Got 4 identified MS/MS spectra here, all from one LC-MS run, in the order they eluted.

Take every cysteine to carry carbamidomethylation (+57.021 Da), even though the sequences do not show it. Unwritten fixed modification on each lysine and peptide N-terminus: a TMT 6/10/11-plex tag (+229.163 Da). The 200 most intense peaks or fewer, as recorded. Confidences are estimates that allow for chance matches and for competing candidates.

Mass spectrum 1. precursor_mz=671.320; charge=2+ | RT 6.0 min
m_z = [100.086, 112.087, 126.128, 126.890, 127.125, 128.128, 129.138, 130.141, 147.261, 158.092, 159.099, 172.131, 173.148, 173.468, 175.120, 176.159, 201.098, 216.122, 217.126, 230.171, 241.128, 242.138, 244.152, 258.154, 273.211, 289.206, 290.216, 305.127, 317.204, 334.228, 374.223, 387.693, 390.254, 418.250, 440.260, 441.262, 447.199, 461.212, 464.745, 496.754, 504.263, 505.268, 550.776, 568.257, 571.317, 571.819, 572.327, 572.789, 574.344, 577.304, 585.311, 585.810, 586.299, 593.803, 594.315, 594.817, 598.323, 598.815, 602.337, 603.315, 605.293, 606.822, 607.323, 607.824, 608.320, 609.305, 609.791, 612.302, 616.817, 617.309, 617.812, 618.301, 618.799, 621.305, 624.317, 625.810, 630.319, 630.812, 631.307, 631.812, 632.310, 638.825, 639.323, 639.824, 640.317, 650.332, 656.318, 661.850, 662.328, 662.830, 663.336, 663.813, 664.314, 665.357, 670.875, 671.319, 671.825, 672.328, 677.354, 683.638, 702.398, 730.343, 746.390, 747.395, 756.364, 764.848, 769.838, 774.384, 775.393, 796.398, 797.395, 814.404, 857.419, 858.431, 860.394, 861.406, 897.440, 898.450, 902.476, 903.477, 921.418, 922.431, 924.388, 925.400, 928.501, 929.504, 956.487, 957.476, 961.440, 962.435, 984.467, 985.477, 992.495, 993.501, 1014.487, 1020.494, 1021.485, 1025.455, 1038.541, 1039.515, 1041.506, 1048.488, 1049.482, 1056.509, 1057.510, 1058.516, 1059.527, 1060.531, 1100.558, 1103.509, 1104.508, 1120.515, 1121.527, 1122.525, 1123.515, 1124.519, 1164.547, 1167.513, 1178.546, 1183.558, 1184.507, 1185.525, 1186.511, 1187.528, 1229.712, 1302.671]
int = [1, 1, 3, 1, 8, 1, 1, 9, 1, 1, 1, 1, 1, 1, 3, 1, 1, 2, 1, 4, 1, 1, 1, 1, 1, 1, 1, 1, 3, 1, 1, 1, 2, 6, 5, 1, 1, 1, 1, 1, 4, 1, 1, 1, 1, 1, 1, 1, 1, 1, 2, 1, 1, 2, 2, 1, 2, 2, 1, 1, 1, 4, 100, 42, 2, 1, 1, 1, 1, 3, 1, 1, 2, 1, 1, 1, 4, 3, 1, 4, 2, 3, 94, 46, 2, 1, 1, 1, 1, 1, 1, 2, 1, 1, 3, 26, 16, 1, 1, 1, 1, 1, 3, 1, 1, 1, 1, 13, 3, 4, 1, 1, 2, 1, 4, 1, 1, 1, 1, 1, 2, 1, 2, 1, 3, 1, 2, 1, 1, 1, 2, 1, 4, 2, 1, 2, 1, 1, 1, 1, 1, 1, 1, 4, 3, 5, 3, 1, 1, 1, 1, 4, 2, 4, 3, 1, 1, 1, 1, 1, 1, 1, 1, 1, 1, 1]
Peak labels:
175.120	y1 +R
568.257	y4 +M(ox)VM(ox)
924.388	y8
1025.455	y9 +T
317.204	b1 +S
418.250	b2 +T
602.337	b4 +PS
774.384	b6 +GD
921.418	b7 +M(ox)
1020.494	b8 +V
1167.513	b9 +M(ox)
158.092	y1-NH3
258.154	y2-CH4SO
305.127	y2-NH3
504.263	y4-CH4SO
860.394	y8-CH4SO
961.440	y9-CH4SO
756.364	b6-H2O
857.419	b7-CH4SO
956.487	b8-CH4SO
289.206	a1
390.254	a2
574.344	a4
746.390	a6
992.495	a8
639.323	parent-CH4SO 2+
662.328	parent-H2O 2+
671.319	parent 2+
112.087	imm R-NH3
230.171	intact tag
126.128	tag reporter
127.125	tag reporter
128.128	tag reporter
129.138	tag reporter
130.141	tag reporter
505.268	y4-CH4SO isotope
639.824	parent-CH4SO 2+ isotope
662.830	parent-H2O 2+ isotope
663.336	parent-H2O 2+ 2nd isotope
671.825	parent 2+ isotope
672.328	parent 2+ 2nd isotope
747.395	a6 isotope
775.393	b6 isotope
925.400	y8 isotope
993.501	a8 isotope
Matches:
* STPSGDM(ox)VM(ox)R [0.90]

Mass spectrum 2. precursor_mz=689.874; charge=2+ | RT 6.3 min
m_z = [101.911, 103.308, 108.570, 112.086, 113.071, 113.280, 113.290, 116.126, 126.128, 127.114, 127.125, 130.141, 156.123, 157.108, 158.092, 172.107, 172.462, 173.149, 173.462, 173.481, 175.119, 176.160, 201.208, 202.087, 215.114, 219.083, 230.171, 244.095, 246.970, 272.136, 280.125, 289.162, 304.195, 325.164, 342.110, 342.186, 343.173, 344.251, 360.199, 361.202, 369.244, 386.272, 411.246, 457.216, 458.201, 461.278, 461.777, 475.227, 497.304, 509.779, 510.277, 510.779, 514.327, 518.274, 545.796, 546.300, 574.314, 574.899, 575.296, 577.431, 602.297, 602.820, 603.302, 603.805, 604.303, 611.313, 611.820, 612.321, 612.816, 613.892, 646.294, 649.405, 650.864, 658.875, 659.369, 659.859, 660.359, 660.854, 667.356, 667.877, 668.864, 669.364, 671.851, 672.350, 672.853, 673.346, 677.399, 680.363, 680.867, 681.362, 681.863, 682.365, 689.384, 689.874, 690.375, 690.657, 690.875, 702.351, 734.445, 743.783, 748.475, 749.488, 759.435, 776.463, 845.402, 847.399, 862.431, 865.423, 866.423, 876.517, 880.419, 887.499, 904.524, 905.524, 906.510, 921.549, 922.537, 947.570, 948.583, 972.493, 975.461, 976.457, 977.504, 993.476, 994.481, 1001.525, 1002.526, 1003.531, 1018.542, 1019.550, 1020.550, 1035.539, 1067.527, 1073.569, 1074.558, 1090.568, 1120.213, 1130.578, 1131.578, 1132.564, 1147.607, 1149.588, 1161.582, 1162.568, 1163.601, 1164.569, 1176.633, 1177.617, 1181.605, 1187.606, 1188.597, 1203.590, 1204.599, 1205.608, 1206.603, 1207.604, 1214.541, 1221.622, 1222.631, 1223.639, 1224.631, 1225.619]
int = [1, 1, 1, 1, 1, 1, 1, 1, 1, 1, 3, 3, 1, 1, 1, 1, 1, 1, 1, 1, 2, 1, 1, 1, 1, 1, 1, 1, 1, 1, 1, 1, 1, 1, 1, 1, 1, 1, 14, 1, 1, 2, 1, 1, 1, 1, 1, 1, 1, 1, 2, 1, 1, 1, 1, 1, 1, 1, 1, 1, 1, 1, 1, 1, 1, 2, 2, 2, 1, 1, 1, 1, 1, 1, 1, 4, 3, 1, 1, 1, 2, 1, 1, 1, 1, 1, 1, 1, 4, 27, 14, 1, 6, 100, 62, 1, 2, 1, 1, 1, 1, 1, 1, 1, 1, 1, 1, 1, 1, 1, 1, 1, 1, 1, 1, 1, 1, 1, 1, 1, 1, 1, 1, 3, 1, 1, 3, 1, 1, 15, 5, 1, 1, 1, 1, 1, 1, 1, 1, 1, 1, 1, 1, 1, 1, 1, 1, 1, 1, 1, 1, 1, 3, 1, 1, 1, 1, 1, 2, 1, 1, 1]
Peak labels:
175.119	y1 +R
289.162	y3 +GG
360.199	y4 +A
475.227	y5 +D
702.351	y7 +VQ
865.423	y8 +Y
993.476	y9 +Q
386.272	b1 +R
514.327	b2 +Q
677.399	b3 +Y
776.463	b4 +V
904.524	b5 +Q
1019.550	b6 +D
510.277	b6 2+
545.796	b7 2+ +A
1147.607	b8 +G
602.820	b9 2+ +G
157.108	y1-H2O
158.092	y1-NH3
215.114	y2-NH3
272.136	y3-NH3
342.186	y4-H2O
343.173	y4-NH3
457.216	y5-H2O
458.201	y5-NH3
847.399	y8-H2O
975.461	y9-H2O
976.457	y9-NH3
497.304	b2-NH3
759.435	b4-NH3
887.499	b5-NH3
1002.526	b6-NH3
1073.569	b7-NH3
1130.578	b8-NH3
1187.606	b9-NH3
649.405	a3
680.867	parent-H2O 2+
681.362	parent-NH3 2+
689.874	parent 2+
244.095	QD internal
112.086	imm R-NH3
230.171	intact tag
126.128	tag reporter
127.125	tag reporter
130.141	tag reporter
361.202	y4 isotope
510.779	b6 2+ isotope
546.300	b7 2+ isotope
681.863	parent-NH3 2+ isotope
682.365	parent-NH3 2+ 2nd isotope
690.375	parent 2+ isotope
690.875	parent 2+ 2nd isotope
866.423	y8 isotope
905.524	b5 isotope
994.481	y9 isotope
1003.531	b6-NH3 isotope
1020.550	b6 isotope
1131.578	b8-NH3 isotope
Matches:
* RQYVQDAGGR [0.99]

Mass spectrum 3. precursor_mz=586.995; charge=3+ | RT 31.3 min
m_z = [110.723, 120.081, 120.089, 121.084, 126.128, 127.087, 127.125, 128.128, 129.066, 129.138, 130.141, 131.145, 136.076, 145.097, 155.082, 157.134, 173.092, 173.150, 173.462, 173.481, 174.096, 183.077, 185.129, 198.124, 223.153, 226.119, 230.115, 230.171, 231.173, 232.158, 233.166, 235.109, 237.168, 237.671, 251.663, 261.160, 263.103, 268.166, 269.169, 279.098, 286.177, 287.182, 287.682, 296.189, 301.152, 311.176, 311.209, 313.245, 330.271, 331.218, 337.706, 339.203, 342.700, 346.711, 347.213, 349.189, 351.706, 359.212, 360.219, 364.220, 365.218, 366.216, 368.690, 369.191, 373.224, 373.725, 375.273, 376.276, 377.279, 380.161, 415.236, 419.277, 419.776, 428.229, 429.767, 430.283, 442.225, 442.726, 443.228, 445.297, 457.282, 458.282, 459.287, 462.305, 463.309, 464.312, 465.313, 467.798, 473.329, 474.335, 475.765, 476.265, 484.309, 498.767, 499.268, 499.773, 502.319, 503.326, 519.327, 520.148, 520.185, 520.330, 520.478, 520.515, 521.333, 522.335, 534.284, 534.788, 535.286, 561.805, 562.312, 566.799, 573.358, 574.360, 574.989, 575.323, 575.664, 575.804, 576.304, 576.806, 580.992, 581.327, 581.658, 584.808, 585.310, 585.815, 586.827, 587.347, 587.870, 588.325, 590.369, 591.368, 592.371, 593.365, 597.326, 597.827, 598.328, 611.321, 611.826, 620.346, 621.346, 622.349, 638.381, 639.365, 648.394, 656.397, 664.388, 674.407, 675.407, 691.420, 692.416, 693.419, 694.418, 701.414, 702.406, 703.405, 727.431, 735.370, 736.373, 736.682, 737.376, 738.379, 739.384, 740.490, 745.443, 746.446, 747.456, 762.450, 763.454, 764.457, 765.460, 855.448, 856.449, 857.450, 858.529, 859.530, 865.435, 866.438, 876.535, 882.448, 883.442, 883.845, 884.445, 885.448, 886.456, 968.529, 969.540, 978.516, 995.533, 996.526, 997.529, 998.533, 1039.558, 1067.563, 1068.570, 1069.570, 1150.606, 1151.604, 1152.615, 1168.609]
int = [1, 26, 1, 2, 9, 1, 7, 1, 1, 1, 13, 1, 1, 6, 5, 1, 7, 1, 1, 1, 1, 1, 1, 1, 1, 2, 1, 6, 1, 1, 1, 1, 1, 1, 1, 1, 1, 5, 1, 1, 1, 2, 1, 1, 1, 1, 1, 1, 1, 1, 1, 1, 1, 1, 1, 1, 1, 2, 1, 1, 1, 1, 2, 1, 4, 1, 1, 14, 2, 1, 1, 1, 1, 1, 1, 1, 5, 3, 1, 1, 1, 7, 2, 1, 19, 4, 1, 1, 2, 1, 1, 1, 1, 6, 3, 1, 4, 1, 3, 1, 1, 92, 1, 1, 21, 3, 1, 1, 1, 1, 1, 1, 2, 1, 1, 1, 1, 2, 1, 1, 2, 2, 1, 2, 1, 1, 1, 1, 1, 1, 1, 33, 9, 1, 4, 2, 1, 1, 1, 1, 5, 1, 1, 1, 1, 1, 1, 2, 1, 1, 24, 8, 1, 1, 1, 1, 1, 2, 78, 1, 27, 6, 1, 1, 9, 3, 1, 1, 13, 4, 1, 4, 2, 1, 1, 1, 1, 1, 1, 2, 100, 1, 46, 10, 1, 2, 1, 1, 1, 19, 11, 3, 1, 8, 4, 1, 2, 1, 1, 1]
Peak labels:
376.276	y1 +K
463.309	y2 +S
232.158	y2 2+
520.330	y3 +G
591.368	y4 +A
296.189	y4 2+
692.416	y5 +T
346.711	y5 2+
763.454	y6 +A
876.535	y7 +L
359.212	b1 +E
458.282	b2 +V
621.346	b3 +Y
736.373	b4 +D
883.442	b5 +F
996.526	b6 +L
1067.563	b7 +A
1168.609	b8 +T
445.297	y2-H2O
223.153	y2-H2O 2+
502.319	y3-H2O
251.663	y3-H2O 2+
573.358	y4-H2O
287.182	y4-H2O 2+
674.407	y5-H2O
337.706	y5-H2O 2+
745.443	y6-H2O
373.224	y6-H2O 2+
858.529	y7-H2O
429.767	y7-H2O 2+
865.435	b5-H2O
978.516	b6-H2O
1150.606	b8-H2O
331.218	a1
430.283	a2
855.448	a5
968.529	a6
580.992	parent-H2O 3+
129.066	AG internal
145.097	AT-CO internal
155.082	AT-H2O internal
157.134	LA-CO internal
173.092	AT internal
185.129	LA internal
230.115	TAG internal
233.166	FL-CO internal
235.109	DF-CO internal
261.160	FL internal
263.103	DF internal
268.166	LAT-H2O internal
279.098	YD internal
286.177	LAT internal
301.152	ATAG internal
120.081	imm F
136.076	imm Y
230.171	intact tag
126.128	tag reporter
127.125	tag reporter
128.128	tag reporter
129.138	tag reporter
130.141	tag reporter
131.145	tag reporter
121.084	imm F isotope
231.173	intact tag isotope
269.169	LAT-H2O internal isotope
287.682	y4-H2O 2+ isotope
347.213	y5 2+ isotope
360.219	b1 isotope
373.725	y6-H2O 2+ isotope
377.279	y1 isotope
459.287	b2 isotope
464.312	y2 isotope
465.313	y2 2nd isotope
503.326	y3-H2O isotope
521.333	y3 isotope
522.335	y3 2nd isotope
574.360	y4-H2O isotope
581.327	parent-H2O 3+ isotope
581.658	parent-H2O 3+ 2nd isotope
592.371	y4 isotope
622.349	b3 isotope
675.407	y5-H2O isotope
693.419	y5 isotope
694.418	y5 2nd isotope
737.376	b4 isotope
738.379	b4 2nd isotope
739.384	b4 3rd isotope
746.446	y6-H2O isotope
747.456	y6-H2O 2nd isotope
764.457	y6 isotope
765.460	y6 2nd isotope
856.449	a5 isotope
857.450	a5 2nd isotope
859.530	y7-H2O isotope
866.438	b5-H2O isotope
884.445	b5 isotope
885.448	b5 2nd isotope
886.456	b5 3rd isotope
969.540	a6 isotope
997.529	b6 isotope
998.533	b6 2nd isotope
1068.570	b7 isotope
1069.570	b7 2nd isotope
1151.604	b8-H2O isotope
1152.615	b8-H2O 2nd isotope
Matches:
* EVYDFLATAGSK [0.99]

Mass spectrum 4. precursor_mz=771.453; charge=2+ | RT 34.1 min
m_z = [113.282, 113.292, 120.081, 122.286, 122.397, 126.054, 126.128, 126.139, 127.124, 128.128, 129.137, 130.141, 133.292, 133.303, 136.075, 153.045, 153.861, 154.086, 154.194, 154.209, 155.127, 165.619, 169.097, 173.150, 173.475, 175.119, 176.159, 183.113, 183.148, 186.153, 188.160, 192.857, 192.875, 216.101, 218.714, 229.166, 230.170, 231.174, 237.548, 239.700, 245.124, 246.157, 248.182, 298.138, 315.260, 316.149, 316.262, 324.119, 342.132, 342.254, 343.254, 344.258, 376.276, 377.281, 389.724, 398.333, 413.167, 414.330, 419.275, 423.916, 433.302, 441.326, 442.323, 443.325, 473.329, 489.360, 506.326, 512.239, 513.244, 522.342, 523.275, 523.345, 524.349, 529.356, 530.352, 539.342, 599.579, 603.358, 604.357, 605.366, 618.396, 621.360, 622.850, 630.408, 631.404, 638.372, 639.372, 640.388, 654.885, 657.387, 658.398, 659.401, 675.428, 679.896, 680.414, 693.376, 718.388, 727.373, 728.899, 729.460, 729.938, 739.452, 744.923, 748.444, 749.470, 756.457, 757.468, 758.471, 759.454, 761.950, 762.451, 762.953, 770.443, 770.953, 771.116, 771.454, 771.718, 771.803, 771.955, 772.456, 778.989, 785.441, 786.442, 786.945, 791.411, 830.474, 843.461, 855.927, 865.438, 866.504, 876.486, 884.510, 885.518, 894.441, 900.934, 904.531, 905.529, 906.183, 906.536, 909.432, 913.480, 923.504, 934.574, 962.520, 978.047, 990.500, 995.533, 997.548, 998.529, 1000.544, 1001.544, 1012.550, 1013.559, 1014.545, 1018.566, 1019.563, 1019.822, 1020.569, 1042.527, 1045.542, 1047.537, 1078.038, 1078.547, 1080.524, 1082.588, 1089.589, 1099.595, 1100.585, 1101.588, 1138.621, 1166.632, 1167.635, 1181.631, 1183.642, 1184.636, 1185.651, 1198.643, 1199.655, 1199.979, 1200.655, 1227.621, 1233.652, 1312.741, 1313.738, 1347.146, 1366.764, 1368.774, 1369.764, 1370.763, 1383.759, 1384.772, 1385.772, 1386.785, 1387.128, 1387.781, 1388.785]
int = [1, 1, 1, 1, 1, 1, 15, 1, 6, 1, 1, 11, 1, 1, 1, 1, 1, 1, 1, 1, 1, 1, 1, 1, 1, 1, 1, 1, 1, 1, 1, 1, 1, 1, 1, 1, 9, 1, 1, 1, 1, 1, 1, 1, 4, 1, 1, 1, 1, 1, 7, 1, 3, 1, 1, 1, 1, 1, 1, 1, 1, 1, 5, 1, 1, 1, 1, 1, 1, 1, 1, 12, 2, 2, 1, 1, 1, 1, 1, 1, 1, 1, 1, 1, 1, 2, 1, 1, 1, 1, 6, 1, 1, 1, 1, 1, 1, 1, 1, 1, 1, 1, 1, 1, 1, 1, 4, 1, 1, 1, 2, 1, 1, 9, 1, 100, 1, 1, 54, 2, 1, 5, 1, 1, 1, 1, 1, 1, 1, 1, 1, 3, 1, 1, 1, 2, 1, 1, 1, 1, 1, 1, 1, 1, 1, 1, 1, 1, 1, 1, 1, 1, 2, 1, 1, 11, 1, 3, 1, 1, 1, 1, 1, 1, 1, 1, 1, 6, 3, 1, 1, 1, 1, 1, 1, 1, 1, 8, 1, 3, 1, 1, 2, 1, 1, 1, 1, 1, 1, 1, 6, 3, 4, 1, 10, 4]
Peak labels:
376.276	y1 +K
523.345	y2 +F
638.372	y3 +D
785.441	y4 +F
884.510	y5 +V
1013.559	y6 +E
1100.585	y7 +S
1199.655	y8 +V
343.254	b1 +I
442.323	b2 +V
529.356	b3 +S
658.398	b4 +E
757.468	b5 +V
904.531	b6 +F
1019.563	b7 +D
1166.632	b8 +F
866.504	y5-H2O
995.533	y6-H2O
640.388	b4-H2O
739.452	b5-H2O
1001.544	b7-H2O
315.260	a1
414.330	a2
630.408	a4
762.451	parent-H2O 2+
771.454	parent 2+
298.138	VSE-H2O internal
316.149	VSE internal
120.081	imm F
230.170	intact tag
126.128	tag reporter
127.124	tag reporter
128.128	tag reporter
129.137	tag reporter
130.141	tag reporter
231.174	intact tag isotope
316.262	a1 isotope
344.258	b1 isotope
377.281	y1 isotope
443.325	b2 isotope
524.349	y2 isotope
639.372	y3 isotope
659.401	b4 isotope
758.471	b5 isotope
762.953	parent-H2O 2+ isotope
771.955	parent 2+ isotope
772.456	parent 2+ 2nd isotope
786.442	y4 isotope
885.518	y5 isotope
905.529	b6 isotope
906.536	b6 2nd isotope
1020.569	b7 isotope
1101.588	y7 isotope
1167.635	b8 isotope
1200.655	y8 isotope
Matches:
* IVSEVFDFK [0.99]

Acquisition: Derived from Chlamydomonas reinhardtii. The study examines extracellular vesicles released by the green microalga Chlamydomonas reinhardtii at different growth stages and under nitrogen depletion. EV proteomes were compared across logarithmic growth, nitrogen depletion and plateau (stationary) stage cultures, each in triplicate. Sample conditions: material: extracellular vesicles from culture medium. For digestion, trypsin was used. MS2 spectra: HCD, acquired on Orbitrap Fusion.